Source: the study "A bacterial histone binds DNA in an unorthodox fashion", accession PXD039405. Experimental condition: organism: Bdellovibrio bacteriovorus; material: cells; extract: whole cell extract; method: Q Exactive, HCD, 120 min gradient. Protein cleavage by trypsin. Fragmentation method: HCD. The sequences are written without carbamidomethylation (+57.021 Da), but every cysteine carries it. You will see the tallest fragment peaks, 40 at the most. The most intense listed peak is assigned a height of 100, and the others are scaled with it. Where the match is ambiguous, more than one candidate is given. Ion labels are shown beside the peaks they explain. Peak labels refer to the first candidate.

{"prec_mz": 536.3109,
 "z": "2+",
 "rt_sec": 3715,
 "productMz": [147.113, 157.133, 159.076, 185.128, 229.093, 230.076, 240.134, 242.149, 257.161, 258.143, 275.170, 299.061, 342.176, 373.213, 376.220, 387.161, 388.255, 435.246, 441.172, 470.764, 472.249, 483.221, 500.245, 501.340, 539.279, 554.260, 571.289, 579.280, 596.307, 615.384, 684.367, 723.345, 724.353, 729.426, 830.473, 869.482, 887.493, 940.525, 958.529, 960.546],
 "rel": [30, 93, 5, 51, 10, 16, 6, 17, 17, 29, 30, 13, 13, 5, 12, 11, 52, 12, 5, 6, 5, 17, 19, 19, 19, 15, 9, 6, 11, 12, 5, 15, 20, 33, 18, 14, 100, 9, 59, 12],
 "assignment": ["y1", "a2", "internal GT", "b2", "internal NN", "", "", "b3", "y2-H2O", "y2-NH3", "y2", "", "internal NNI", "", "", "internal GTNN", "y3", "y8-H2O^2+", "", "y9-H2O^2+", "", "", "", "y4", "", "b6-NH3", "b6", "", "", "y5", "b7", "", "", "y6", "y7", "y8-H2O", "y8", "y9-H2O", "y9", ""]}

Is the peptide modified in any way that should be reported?
Negative.

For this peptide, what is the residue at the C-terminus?
Residue: lysine (K).

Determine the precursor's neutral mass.
The value is 1070.607 Da, the product of (m/z − 1.00728) and 2.

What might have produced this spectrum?
LAGTNNILQK (confidence 0.99)

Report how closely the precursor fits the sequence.
With a calculated m/z of 536.3115, the error comes to -1.1 ppm.